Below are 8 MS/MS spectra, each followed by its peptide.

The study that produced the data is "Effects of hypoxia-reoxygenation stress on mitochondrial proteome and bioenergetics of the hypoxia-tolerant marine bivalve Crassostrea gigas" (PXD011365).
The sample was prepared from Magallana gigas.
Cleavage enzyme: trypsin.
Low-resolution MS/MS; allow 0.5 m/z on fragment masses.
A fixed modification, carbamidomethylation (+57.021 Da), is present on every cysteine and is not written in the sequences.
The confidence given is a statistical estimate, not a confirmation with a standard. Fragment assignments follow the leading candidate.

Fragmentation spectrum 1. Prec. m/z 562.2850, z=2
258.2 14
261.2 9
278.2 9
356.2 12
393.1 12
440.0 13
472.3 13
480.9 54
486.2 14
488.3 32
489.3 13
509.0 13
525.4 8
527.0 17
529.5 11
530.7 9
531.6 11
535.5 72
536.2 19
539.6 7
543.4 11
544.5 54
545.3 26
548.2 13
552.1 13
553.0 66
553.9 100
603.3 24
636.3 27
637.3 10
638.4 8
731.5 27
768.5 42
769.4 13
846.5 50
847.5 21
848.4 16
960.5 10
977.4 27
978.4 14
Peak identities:
488.3 → y4
603.3 → y5 +D
731.5 → y6 +K
846.5 → y7 +D
480.9 → y8++ +N
278.2 → b2 +YN
393.1 → b3 +D
636.3 → b5 +KD
977.4 → b8 +VLE
258.2 → y2-H2O
261.2 → b2-NH3 or b4++
960.5 → y8 or b8-NH3
553.0 → p-H2O++
489.3 → y4 M+1
637.3 → b5 M+1
847.5 → y7 M+1
978.4 → b8 M+1
Best hit: YNDKDVLEK, almost certain
Explained intensity: 45%
Backbone bonds with an ion: 6 of 8
Observed mass: 1122.555 Da

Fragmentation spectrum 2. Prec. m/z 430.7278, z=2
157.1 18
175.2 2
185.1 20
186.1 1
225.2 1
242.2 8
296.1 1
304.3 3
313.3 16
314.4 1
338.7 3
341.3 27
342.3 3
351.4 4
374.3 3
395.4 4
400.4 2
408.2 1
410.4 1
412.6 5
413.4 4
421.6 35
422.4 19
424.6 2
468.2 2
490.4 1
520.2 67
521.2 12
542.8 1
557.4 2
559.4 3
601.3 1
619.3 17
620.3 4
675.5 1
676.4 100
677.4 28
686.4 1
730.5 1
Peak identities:
175.2 → y1 +R
304.3 → y2 +E
520.2 → y4 +SE
619.3 → y5 +V
676.4 → y6 +G
338.7 → y6++
395.4 → y7++ +L
185.1 → b2 +AL
242.2 → b3 +G
341.3 → b4 +V
686.4 → b7 +SEE
313.3 → a4
157.1 → a2 or y1-H2O
421.6 → p-H2O++
521.2 → y4 M+1
620.3 → y5 M+1
677.4 → y6 M+1
Best hit: ALGVSEER, almost certain
Explained intensity: 86%
Backbone bonds with an ion: 6 of 7
Observed mass: 859.441 Da

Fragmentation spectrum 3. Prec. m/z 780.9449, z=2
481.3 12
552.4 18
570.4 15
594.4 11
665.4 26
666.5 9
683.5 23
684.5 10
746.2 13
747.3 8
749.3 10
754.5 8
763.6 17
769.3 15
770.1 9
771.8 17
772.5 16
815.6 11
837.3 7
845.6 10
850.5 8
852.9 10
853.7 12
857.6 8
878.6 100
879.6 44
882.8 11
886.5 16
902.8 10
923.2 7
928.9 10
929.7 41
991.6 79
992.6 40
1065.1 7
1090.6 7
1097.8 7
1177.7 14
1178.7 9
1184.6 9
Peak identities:
878.6 → y7
991.6 → y8 +L
1090.6 → y9 +V
1177.7 → y10 +S
570.4 → b7
683.5 → b8 +L
552.4 → b7-H2O
665.4 → b8-H2O
666.5 → b8-H2O M+1
684.5 → b8 M+1
879.6 → y7 M+1
992.6 → y8 M+1
1178.7 → y10 M+1
Best hit: GAALASVLPLCTIFK, highly likely
Explained intensity: 55%
Backbone bonds with an ion: 4 of 14
Observed mass: 1559.875 Da

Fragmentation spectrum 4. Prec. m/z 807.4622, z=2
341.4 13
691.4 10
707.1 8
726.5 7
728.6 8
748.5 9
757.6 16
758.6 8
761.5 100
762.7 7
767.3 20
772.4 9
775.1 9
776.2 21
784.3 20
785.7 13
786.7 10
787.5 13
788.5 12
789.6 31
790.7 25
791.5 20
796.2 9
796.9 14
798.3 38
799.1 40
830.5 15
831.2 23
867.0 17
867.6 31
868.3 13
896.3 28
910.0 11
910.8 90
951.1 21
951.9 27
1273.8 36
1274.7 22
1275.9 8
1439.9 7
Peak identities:
691.4 → y6
748.5 → y7 +G
1273.8 → y12
772.4 → y14++ +LR
341.4 → b3 +ALR
1439.9 → b14
830.5 → y8-NH3
798.3 → p-H2O++
1274.7 → y12 M+1
Best hit: ALRPMVVVGSTSLQR, highly likely
Explained intensity: 19%
Backbone bonds with an ion: 5 of 14
Observed mass: 1612.910 Da

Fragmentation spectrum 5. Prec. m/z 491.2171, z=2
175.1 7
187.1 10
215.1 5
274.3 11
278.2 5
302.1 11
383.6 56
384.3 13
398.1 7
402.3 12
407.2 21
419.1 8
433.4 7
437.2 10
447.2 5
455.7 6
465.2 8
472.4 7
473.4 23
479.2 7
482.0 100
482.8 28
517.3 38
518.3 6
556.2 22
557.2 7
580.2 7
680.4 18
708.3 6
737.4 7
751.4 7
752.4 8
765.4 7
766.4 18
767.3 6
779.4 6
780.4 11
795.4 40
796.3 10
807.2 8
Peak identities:
175.1 → y1 +R
274.3 → y2 +V
402.3 → y3 +Q
517.3 → y4 +D
680.4 → y5 +Y
795.4 → y6 +D
398.1 → y6++
455.7 → y7++ +D
187.1 → b2 +AD
302.1 → b3 +D
465.2 → b4 +Y
580.2 → b5 +D
708.3 → b6 +Q
807.2 → b7 +V
384.3 → y3-H2O
447.2 → b4-H2O
437.2 → a4
779.4 → a7
482.0 → p-H2O++
518.3 → y4 M+1
796.3 → y6 M+1
Best hit: ADDYDQVR, almost certain
Explained intensity: 56%
Backbone bonds with an ion: 7 of 7
Observed mass: 980.420 Da

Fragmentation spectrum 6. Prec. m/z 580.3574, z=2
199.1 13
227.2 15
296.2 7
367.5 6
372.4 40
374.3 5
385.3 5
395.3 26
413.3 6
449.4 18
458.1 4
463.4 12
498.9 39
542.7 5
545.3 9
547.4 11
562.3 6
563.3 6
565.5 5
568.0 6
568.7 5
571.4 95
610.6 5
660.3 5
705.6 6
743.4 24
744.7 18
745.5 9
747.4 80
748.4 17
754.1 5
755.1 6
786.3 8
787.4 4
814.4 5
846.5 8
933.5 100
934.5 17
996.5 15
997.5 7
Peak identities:
747.4 → y6
374.3 → y6++
846.5 → y7 +V
933.5 → y8 +S
227.2 → b2 +LL
413.3 → b4 +SV
296.2 → b3-H2O
395.3 → b4-H2O
996.5 → b9-NH3
199.1 → a2
385.3 → a4
571.4 → p-H2O++
748.4 → y6 M+1
934.5 → y8 M+1
997.5 → b9-NH3 M+1
Best hit: LLSVPNILYK, highly likely
Explained intensity: 61%
Backbone bonds with an ion: 3 of 9
Observed mass: 1158.700 Da

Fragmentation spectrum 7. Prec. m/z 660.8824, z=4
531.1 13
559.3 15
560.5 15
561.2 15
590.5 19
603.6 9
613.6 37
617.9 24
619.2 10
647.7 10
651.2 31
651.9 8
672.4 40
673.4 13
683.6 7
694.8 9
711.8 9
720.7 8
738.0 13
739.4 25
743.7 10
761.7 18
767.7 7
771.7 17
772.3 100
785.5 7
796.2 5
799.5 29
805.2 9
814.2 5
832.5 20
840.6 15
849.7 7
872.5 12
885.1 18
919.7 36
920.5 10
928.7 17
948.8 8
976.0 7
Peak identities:
559.3 → y5
672.4 → y6 +I
785.5 → y7 +L
872.5 → y8 +S
814.2 → b15++
849.7 → b16++ +A
885.1 → b17++ +A
928.7 → b18++ +S
840.6 → b16-H2O++
919.7 → b18-H2O++
651.2 → y19+++ or y13++
761.7 → b22+++ or b14-H2O++
673.4 → y6 M+1
Best hit: VIHLLNDQHLGVVTSAASLIEALVK, almost certain
Explained intensity: 34%
Backbone bonds with an ion: 6 of 24
Observed mass: 2639.500 Da

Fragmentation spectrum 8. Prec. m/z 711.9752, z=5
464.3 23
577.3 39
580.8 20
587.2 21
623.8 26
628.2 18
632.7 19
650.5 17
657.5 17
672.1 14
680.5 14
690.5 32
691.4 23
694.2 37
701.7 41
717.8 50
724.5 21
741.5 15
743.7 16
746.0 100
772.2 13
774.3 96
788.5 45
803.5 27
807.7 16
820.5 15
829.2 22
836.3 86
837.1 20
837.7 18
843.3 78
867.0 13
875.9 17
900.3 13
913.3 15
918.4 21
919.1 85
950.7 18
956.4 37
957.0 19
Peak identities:
464.3 → y4
577.3 → y5 +I
690.5 → y6 +L
803.5 → y7 +I
694.2 → y12++
743.7 → y13++ +V
807.7 → y14++ +Q
900.3 → y16++ +QG
950.7 → y17++ +T
772.2 → b14++
829.2 → b15++ +N
956.4 → b26+++
672.1 → b12++ or y18+++
Best hit: ELHDLAGQHEVIAENTQGQVIKDVQILIGEMK, highly likely
Explained intensity: 25%
Backbone bonds with an ion: 10 of 31
Protein match: Formin-binding protein 1-like protein (A0A8W8KZG0)
Observed mass: 3554.840 Da